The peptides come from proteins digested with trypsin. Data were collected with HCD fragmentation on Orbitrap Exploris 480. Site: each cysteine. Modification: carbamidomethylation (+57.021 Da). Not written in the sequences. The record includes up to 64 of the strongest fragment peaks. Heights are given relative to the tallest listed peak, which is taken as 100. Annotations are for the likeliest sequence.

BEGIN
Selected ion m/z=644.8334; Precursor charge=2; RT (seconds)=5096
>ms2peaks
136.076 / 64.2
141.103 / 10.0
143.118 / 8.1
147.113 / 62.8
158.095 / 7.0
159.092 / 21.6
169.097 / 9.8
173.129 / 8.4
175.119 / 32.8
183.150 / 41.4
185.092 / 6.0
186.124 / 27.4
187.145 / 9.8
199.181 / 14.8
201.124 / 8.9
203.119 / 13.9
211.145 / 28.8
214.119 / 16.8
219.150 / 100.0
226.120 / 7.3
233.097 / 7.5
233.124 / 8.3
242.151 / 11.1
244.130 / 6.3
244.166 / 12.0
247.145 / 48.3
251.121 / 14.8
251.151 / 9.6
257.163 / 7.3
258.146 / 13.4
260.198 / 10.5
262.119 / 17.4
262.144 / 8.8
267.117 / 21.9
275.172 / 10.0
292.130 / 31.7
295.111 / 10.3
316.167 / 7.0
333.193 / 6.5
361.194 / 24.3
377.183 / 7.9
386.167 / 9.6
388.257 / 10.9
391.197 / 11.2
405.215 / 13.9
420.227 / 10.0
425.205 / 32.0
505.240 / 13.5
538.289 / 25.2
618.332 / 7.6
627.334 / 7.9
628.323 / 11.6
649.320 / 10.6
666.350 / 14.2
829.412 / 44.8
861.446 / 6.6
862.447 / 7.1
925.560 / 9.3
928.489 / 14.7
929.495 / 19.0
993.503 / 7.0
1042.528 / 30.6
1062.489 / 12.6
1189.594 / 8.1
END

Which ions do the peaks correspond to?
147.113 (y1), 262.144 (y2), 425.205 (y3), 538.289 (y4), 666.350 (y5), 829.412 (y6), 928.489 (y7), 1042.528 (y8), 1189.594 (y9), 247.145 (b2), 244.130 (y2-H2O), 649.320 (y5-NH3), 219.150 (a2), 333.193 (a3), 186.124 (internal NV-CO), 214.119 (internal NV), 242.151 (internal QI), 262.119 (internal FN), 292.130 (internal YQ), 377.183 (internal NVY), 391.197 (internal VYQ), 405.215 (internal YQI), 505.240 (internal NVYQ), 136.076 (immonium Y)

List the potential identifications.
VFNVYQIYDK
Estimated confidence: 0.99

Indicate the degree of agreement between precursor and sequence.
theoretical_mz=644.8322; error=+1.8 ppm.